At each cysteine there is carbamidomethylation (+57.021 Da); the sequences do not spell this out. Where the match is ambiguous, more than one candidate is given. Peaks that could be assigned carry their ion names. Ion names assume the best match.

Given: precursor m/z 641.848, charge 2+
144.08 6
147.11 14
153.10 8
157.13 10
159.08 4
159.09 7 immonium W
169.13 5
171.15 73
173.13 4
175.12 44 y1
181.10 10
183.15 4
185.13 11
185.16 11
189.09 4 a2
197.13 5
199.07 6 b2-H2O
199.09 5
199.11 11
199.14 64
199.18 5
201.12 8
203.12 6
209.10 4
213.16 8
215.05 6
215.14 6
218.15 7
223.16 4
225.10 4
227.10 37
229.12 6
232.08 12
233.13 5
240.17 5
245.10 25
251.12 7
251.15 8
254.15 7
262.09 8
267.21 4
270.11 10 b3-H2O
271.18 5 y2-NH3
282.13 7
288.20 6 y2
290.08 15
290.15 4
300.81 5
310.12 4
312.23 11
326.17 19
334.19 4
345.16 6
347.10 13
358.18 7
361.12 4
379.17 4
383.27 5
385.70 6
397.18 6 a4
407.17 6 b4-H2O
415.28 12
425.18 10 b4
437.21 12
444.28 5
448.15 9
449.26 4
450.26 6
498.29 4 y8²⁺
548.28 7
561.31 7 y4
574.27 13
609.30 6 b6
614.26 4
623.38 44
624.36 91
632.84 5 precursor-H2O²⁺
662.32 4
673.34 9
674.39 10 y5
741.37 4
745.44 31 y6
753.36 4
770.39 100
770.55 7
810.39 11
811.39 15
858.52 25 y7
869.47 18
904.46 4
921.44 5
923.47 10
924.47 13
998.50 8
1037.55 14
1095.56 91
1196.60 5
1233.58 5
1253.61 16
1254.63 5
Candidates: {"ESAHLAISWLR": "strong"}
Calculated mass: 1281.6830 Da; Bonds covered: 7 of 10; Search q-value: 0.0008; Measured neutral mass: 1281.681 Da
Probably co-isolated: VVIACEGTPEVPVHFDR/3 at m/z 642.32, with 199.14 = b2; 290.15 = y2; 312.23 = b3; 383.27 = b4; 437.21 = y3; 574.27 = y4; 673.34 = y5; 770.39 = y6; 1095.56 = y9; 1196.60 = y10

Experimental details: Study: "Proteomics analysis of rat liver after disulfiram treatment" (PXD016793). The sample under study is from Rattus norvegicus. The sample: strain: Sprague-Dawley; material: liver; treatment: disulfiram; dose: 100 mg/kg body weight; medium: standard diet; time: 12 weeks. Digestion of the proteins employed trypsin. Spectra were recorded on Q Exactive using HCD fragmentation.